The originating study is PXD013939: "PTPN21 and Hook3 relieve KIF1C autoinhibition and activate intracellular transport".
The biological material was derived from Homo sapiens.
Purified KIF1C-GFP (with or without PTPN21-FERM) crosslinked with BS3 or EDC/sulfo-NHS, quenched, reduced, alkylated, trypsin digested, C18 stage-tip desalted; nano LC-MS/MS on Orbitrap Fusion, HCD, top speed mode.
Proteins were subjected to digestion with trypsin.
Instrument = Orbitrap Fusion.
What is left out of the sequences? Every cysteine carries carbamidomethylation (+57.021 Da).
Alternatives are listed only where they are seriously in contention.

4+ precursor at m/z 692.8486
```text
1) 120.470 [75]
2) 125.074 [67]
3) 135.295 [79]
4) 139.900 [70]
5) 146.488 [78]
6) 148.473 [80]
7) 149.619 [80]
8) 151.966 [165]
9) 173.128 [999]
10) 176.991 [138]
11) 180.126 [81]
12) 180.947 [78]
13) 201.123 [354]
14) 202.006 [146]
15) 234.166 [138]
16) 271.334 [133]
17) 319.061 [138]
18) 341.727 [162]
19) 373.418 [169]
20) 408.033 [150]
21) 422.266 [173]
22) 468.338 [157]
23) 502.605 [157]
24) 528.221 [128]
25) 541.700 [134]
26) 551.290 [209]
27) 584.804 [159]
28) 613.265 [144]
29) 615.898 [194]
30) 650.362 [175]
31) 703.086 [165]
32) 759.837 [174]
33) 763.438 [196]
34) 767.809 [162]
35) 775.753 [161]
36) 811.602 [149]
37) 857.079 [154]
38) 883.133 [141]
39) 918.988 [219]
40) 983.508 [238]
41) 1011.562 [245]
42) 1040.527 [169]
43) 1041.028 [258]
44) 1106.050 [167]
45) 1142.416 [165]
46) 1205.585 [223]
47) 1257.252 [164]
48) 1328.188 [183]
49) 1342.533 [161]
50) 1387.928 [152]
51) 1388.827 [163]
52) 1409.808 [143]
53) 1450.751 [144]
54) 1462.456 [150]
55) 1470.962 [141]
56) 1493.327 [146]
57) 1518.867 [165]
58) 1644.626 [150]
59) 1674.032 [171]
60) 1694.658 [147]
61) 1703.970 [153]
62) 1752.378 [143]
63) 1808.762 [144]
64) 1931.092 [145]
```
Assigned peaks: 551.290 -> y4 | 650.362 -> y5 +V | 763.438 -> y6 +I | 1011.562 -> y8 +FT | 918.988 -> y16²⁺ | 983.508 -> y17²⁺ +E | 1040.527 -> y18²⁺ +N | 1106.050 -> y19²⁺ +M | 201.123 -> b2 +TV | 173.128 -> a2 | 1041.028 -> y18²⁺ 13C
Assignment: TVAATNMNETSSRSHAVFTIVFTQR
Confidence: strong
Modifications: none
Calculated mass: 2767.3712 Da
Precursor error: -2.1 ppm
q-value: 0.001
Neutral mass: 2767.365 Da